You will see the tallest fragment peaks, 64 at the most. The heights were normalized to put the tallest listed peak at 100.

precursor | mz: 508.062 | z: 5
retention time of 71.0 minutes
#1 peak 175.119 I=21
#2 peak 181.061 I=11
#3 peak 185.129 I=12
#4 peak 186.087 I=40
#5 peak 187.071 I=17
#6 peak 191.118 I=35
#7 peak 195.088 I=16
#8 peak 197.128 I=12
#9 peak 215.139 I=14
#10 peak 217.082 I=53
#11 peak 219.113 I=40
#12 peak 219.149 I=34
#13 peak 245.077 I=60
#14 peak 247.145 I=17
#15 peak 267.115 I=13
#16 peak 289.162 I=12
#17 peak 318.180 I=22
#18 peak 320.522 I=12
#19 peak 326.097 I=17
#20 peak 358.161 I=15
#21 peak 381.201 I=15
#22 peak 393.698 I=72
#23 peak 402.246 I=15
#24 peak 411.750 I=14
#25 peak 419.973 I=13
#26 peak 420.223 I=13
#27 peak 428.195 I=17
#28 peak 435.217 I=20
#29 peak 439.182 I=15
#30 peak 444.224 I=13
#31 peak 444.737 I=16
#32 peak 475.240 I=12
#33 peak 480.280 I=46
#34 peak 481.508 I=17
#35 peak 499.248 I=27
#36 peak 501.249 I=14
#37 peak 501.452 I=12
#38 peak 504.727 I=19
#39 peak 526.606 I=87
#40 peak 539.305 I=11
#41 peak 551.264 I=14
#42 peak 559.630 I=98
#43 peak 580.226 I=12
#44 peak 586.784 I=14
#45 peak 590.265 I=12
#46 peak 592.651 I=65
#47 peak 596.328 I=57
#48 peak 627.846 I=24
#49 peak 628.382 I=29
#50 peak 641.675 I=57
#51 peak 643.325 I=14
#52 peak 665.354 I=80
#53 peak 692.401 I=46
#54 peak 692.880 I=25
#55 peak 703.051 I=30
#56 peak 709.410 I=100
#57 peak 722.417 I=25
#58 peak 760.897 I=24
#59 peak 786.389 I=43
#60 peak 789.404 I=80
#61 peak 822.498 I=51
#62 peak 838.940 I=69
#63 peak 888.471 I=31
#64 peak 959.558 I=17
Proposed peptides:
1. NADELAFVVGHEASHHILGHINR (confidence 99%)
PTMs: none; Calculated mass: 2535.2731 Da; Bonds covered: 17 of 22; Protein match: Peptidase M48, Ste24p (Pden_2172, A1B420); Protein positions: 137-159; Neutral mass: 2535.274 Da
Marked peaks: y1 at 175.119 | y2 at 289.162 | y3 at 402.246 | y4 at 539.305 | y5 at 596.328 | y6 at 709.410 | y7 at 822.498 | y7++ at 411.750 | y8 at 959.558 | y8++ at 480.280 | y8+++ at 320.522 | y11++ at 627.846 | y13++ at 760.897 | y14++ at 789.404 | y14+++ at 526.606 | y15++ at 838.940 | y15+++ at 559.630 | y16++ at 888.471 | y16+++ at 592.651 | y17+++ at 641.675 | y18+++ at 665.354 | y19+++ at 703.051 | b2 at 186.087 | internal LA at 185.129 | internal AD at 187.071 | internal AF-CO at 191.118 | internal GH at 195.088 | internal DE-CO at 217.082 | internal AF at 219.113 | internal FV-CO at 219.149 | internal DE at 245.077 | internal FV at 247.145 | internal AFV at 318.180 | internal DEL at 358.161 | internal SHHI at 475.240

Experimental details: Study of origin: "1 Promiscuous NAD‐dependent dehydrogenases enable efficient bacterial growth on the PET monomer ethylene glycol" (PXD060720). The specimen is from Paracoccus denitrificans SD1. Sample conditions: material: cells. The protease used was trypsin. Spectra were recorded on Orbitrap Exploris 480 using HCD fragmentation.